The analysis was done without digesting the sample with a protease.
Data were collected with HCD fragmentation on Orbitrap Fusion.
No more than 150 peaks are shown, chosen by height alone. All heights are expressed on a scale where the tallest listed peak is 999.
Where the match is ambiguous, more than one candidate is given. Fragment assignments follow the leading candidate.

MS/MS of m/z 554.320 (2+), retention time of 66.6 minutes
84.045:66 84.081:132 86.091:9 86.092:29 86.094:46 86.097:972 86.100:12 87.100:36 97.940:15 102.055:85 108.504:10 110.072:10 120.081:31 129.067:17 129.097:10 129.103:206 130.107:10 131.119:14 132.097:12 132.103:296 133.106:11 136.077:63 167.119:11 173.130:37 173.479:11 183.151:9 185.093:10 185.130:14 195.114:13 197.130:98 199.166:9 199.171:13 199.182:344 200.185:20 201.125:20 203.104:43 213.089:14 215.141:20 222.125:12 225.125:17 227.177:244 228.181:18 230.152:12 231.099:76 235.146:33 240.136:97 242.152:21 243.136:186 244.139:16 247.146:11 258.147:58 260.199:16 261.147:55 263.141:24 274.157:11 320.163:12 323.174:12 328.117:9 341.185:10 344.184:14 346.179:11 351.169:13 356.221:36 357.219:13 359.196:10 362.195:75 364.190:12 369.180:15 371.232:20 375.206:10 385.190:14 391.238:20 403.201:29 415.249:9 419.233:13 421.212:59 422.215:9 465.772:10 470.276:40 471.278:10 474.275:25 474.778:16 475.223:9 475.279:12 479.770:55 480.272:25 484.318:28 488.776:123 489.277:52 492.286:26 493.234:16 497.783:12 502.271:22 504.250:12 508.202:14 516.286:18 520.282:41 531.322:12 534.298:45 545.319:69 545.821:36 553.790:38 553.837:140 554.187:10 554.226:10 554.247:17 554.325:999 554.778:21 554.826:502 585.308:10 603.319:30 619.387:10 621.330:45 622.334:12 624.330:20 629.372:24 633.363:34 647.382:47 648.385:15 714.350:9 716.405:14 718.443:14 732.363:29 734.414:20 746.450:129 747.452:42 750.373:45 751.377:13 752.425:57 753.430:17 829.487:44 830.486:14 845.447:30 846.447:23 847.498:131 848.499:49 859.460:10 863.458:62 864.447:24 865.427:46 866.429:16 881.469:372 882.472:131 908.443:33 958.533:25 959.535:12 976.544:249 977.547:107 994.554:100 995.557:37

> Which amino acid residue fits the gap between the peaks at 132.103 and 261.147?
For a gap of 129.044, the match is glutamate (E), with residue mass 129.043.

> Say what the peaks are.
ion	m/z
E-H2O immonium	84.05
K-NH3 immonium	84.08
L/I immonium	86.10
L/I immonium M+1	87.10
E immonium	102.06
y1	132.10
y1 M+1	133.11
Y immonium	136.08
VT-CO internal	173.13
a2	199.18
a2 M+1	200.19
VT internal	201.13
TE-CO internal	203.10
TE-H2O internal	213.09
b2	227.18
b2 M+1	228.18
EK-CO internal	230.15
TE internal	231.10
YV-CO internal	235.15
EK-H2O internal	240.14
y2-H2O	243.14
y2-H2O M+1	244.14
EK internal	258.15
y2	261.15
YV internal	263.14
y3-H2O	344.18
YVT-H2O internal	346.18
b3	356.22
y3	362.20
YVT internal	364.19
LEK internal	371.23
KYV internal	391.24
EKY-H2O internal	403.20
b7-H2O++	415.25
EKY internal	421.21
EKY internal M+1	422.22
b8-H2O++	479.77
b8-H2O++ M+1	480.27
b4	484.32
b8++	488.78
b8++ M+1	489.28
KYVT internal	492.29
YVTE internal	493.23
y8++	497.78
EKYV internal	520.28
LEKY internal	534.30
p-H2O++	545.32
p-H2O++ M+1	545.82
p++	554.33
p++ M+1	554.83
a5	619.39
y5	624.33
b5-H2O	629.37
b5	647.38
b5 M+1	648.39
y6-H2O	734.41
b6	746.45
b6 M+1	747.45
y6	752.43
y6 M+1	753.43
b7-H2O	829.49
b7-H2O M+1	830.49
b7	847.50
b7 M+1	848.50
y7-H2O	863.46
y7-NH3	864.45
y7	881.47
y7 M+1	882.47
b8-H2O	958.53
b8-H2O M+1	959.54
b8	976.54
b8 M+1	977.55
y8	994.55
y8 M+1	995.56

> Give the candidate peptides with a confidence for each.
ILEKYVTEI [secure]

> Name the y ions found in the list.
y1, y2, y3, y5, y6, y7 and y8.

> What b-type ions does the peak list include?
b2, b3, b4, b5, b6, b7 and b8.